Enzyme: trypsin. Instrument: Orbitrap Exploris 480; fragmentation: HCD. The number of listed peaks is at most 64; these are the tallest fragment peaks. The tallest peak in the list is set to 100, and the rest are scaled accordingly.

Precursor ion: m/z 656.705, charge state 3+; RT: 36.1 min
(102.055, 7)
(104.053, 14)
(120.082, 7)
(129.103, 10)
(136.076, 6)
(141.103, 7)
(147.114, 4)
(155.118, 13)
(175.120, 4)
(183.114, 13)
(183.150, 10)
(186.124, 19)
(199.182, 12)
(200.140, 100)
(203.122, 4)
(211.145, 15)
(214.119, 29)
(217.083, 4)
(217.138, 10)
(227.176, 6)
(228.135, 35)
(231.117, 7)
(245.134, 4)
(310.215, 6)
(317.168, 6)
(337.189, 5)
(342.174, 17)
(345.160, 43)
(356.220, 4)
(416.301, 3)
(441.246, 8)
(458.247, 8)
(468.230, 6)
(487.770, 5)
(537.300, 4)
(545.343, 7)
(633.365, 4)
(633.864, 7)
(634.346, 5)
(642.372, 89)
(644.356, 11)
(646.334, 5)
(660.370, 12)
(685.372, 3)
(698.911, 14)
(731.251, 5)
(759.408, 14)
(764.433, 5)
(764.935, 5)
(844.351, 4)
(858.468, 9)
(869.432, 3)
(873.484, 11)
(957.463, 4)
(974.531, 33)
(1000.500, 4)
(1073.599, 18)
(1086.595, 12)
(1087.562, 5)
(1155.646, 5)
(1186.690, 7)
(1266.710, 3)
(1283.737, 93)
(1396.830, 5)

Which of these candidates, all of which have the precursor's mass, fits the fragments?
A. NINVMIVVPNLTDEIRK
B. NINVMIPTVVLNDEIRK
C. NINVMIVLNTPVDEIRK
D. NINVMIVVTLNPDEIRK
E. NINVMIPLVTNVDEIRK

Candidate E, NINVMIPLVTNVDEIRK. For the b and y ions, the match counts are 13 for A, 14 for B, 13 for C, 13 for D and 19 for E.

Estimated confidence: firm, 99%
Fragment annotation: 147.114 is y(1), 416.301 is y(3), 545.343 is y(4), 660.370 is y(5), 873.484 is y(7), 974.531 is y(8), 487.770 is y(8)^2, 1073.599 is y(9), 537.300 is y(9)^2, 1186.690 is y(10), 1283.737 is y(11), 642.372 is y(11)^2, 1396.830 is y(12), 698.911 is y(12)^2, 764.433 is y(13)^2, 228.135 is b(2), 342.174 is b(3), 441.246 is b(4), 685.372 is b(6), 129.103 is y(1)-H2O, 1266.710 is y(11)-NH3, 633.365 is y(11)-H2O^2, 633.864 is y(11)-NH3^2, 200.140 is a(2), 183.150 is int IP-CO, 186.124 is int NV-CO, 203.122 is int VM-CO, 211.145 is int IP, 214.119 is int NV, 217.138 is int MI-CO, 231.117 is int VM, 245.134 is int MI, 310.215 is int PLV, 345.160 is int NVM, 458.247 is int INVM, 102.055 is immonium E, 104.053 is immonium M, 764.935 is y(13)^2+i